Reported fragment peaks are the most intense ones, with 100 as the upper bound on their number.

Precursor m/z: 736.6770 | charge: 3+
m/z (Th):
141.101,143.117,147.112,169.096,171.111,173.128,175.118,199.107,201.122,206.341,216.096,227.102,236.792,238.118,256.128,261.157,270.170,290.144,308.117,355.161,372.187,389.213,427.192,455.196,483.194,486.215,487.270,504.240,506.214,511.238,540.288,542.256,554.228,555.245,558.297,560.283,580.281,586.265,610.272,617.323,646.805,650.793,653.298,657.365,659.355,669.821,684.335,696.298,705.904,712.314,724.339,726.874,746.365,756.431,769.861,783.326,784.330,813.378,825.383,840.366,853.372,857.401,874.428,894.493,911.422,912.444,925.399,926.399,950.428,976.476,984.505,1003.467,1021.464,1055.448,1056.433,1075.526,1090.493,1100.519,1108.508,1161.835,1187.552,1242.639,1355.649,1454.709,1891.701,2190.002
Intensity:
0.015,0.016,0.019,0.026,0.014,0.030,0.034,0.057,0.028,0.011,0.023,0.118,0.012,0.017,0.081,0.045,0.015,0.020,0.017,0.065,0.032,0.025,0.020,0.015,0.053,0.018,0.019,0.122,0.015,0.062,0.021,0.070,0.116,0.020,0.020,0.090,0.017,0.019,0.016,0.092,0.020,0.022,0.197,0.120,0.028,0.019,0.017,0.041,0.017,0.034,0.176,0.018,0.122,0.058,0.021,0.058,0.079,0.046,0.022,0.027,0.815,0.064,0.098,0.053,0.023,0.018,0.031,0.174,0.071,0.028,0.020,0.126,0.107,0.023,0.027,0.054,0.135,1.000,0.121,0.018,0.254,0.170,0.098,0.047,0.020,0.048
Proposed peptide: SGGSGHAVAEPASPEQELDQNK (very high, 99%)
Modified residues: none
Elemental formula: C90H142N28O37
Calculated mass: 2207.0091 Da
Error: +0.0 ppm
Backbone bonds with an ion: 16 of 21
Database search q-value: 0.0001
From protein: Proliferation marker protein Ki-67 (MKI67, P46013)
Position in protein: 296-317
Protein's organism: Homo sapiens
Neutral mass: 2207.009 Da
Residues whose order the peaks leave open: S1-H6
Fragment matches:
1100.52,y9
853.37,b10
1187.55,y10
653.30,b8
724.34,b9
1090.49,b13-H2O
1003.47,y8
746.37,y6
504.24,y4
1108.51,b13
227.10,int. EP
554.23,b7
1021.46,b12
874.43,y7
1355.65,y12
617.32,y5
256.13,int. PAS
950.43,b11
542.26,y9-NH3++
355.16,int. PEQ
857.40,y7-NH3
511.24,b12++
199.11,int. EP-CO
483.19,b6
261.16,y2
712.31,int. PEQELD
372.19,y3-NH3
169.10,int. PA
389.21,y3
825.38,a10
427.19,b10++
147.11,y1
486.22,int. QELD
238.12,int. PAS-H2O
143.12,int. AV-CO
141.10,int. PA-CO
455.20,a6
171.11,int. AV

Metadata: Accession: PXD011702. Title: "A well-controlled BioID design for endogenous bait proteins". Sample from Homo sapiens. Recorded for this sample: strain: HCT116; material: cells; treatment: doxorubicin and biotin; dose: doxorubicin 1 µM; biotin 50 µM; time: 24 h; medium: McCoy's 5A with dialyzed FBS; extract: streptavidin enrichment of biotinylated proteins. Protein cleavage by trypsin. Measured on Q Exactive. Charge deconvolution was applied to those fragments whose charge was readable.